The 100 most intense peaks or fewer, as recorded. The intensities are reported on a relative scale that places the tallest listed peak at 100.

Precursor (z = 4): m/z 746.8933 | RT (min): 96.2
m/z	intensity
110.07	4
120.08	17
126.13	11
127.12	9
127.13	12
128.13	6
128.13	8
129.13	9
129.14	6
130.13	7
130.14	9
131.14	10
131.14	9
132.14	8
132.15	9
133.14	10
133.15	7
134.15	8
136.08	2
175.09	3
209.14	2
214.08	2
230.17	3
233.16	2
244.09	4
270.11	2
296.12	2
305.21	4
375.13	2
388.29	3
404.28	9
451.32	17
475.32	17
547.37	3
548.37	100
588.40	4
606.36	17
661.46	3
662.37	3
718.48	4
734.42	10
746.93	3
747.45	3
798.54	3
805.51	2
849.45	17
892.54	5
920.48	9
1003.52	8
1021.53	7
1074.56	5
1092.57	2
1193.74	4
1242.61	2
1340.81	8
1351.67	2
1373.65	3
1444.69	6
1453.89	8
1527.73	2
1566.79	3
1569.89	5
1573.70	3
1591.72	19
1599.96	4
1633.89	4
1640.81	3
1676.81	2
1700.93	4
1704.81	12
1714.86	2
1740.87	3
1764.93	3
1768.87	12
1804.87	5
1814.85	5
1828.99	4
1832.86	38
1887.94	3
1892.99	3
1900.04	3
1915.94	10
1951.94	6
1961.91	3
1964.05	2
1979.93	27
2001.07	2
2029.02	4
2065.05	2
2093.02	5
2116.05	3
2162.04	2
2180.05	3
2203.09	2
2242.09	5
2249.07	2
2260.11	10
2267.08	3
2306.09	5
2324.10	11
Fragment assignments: none
Ranking: no reliable match
Neutral mass: 2983.544 Da

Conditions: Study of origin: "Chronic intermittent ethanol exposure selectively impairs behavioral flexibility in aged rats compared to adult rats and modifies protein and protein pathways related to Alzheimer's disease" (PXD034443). The specimen is from Rattus norvegicus. Protease used: trypsin. MS instrument: Q Exactive HF.